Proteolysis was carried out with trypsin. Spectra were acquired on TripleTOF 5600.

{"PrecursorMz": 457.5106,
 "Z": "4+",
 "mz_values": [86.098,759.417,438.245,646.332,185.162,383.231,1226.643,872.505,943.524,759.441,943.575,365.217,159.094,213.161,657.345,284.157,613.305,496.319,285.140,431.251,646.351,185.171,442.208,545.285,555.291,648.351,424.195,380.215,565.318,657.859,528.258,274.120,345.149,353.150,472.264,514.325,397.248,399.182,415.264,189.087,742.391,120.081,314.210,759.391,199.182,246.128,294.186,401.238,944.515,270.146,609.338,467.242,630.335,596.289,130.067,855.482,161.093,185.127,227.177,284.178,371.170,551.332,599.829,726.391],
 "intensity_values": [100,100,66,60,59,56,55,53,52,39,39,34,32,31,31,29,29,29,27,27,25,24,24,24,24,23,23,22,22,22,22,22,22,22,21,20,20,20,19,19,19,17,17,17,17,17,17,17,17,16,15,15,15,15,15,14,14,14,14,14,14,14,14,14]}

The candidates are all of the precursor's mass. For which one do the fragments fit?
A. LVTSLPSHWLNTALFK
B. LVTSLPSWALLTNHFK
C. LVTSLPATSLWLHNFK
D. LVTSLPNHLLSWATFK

B
How many b and y ions match? 7 for A, 14 for B, 7 for C and 6 for D.

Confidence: 99%
Peak annotations: 86.098 (immonium L/I) | 120.081 (immonium F) | 159.094 (immonium W) | 161.093 (internal TS-CO) | 185.162 (a(2)) | 189.087 (internal TS) | 199.182 (internal LL-CO) | 213.161 (b(2)) | 227.177 (internal LL) | 274.120 (internal SW) | 294.186 (y(2)) | 314.210 (b(3)) | 371.170 (internal PSW) | 380.215 (y(6)^2) | 383.231 (b(4)-H2O) | 399.182 (internal NHF) | 401.238 (b(4)) | 442.208 (internal PSWA) | 472.264 (y(8)^2) | 496.319 (b(5)-H2O) | 514.325 (b(5)) | 528.258 (y(4)-NH3) | 545.285 (y(4)) | 555.291 (internal PSWAL) | 565.318 (y(9)^2) | 599.829 (y(10)-H2O^2) | 646.332 (y(5)) | 648.351 (y(11)-H2O^2) | 657.345 (y(11)^2) | 742.391 (y(6)-NH3) | 759.417 (y(6)) | 855.482 (y(7)-NH3) | 872.505 (y(7)) | 943.524 (y(8))